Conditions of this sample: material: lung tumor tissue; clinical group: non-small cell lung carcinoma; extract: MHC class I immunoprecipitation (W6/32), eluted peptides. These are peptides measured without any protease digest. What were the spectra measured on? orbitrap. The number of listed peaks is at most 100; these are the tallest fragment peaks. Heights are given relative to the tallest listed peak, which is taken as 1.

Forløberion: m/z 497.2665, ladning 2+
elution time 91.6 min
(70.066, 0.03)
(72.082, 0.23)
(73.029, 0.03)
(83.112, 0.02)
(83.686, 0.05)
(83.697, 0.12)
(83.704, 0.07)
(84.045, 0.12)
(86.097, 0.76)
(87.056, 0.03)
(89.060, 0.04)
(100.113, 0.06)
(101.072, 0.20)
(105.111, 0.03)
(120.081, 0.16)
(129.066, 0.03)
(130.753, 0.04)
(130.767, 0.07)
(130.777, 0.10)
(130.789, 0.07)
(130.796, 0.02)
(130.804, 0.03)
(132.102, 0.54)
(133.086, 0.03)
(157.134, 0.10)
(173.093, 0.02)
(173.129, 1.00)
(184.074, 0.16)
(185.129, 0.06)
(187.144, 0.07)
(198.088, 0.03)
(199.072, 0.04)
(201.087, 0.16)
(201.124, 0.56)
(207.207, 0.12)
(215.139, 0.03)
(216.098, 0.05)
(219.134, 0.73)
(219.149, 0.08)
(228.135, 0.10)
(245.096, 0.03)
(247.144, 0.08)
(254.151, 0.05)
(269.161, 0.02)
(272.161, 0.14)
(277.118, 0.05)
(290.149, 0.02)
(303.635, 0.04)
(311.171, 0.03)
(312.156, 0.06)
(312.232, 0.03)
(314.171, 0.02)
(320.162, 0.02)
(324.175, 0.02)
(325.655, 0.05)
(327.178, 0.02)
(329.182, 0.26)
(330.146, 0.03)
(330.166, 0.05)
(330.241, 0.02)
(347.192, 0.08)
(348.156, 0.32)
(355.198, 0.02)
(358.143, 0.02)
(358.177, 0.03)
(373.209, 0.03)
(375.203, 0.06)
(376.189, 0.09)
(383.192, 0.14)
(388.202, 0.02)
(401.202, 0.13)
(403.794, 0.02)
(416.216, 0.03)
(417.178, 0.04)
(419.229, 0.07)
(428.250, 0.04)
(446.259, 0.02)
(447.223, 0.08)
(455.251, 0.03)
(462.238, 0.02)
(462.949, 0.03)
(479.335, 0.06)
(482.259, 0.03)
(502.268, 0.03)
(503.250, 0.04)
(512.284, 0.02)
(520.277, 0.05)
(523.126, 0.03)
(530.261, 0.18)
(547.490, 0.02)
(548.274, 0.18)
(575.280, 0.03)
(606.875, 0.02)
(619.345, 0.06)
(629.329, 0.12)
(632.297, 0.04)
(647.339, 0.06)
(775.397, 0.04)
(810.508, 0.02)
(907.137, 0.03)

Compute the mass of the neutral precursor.
992.518 Da, from (m/z − 1.00728) × 2.

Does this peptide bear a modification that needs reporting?
The answer is no.

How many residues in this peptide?
It has 9 residues.

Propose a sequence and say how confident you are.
{"SLAEFVQSL": "firm, 99%"}

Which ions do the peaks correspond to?
132.102: y(1), 219.134: y(2), 347.192: y(3), 446.259: y(4), 201.124: b(2), 272.161: b(3), 401.202: b(4), 548.274: b(5), 647.339: b(6), 775.397: b(7), 329.182: y(3)-H2O, 330.166: y(3)-NH3, 428.250: y(4)-H2O, 254.151: b(3)-H2O, 383.192: b(4)-H2O, 530.261: b(5)-H2O, 629.329: b(6)-H2O, 173.129: a(2), 373.209: a(4), 520.277: a(5), 619.345: a(6), 157.134: int. LA-CO, 173.093: int. AE-CO, 185.129: int. LA, 198.088: int. QS-H2O, 201.087: int. AE, 216.098: int. QS, 219.149: int. FV-CO, 228.135: int. VQ, 247.144: int. FV, 277.118: int. EF, 314.171: int. LAE, 330.146: int. AEF-H2O, 348.156: int. AEF, 358.177: int. EFV-H2O, 375.203: int. FVQ, 376.189: int. EFV, 447.223: int. AEFV, 462.238: int. FVQS, 72.082: imm(V), 84.045: imm(E-H2O), 86.097: imm(L/I), 101.072: imm(Q), 120.081: imm(F)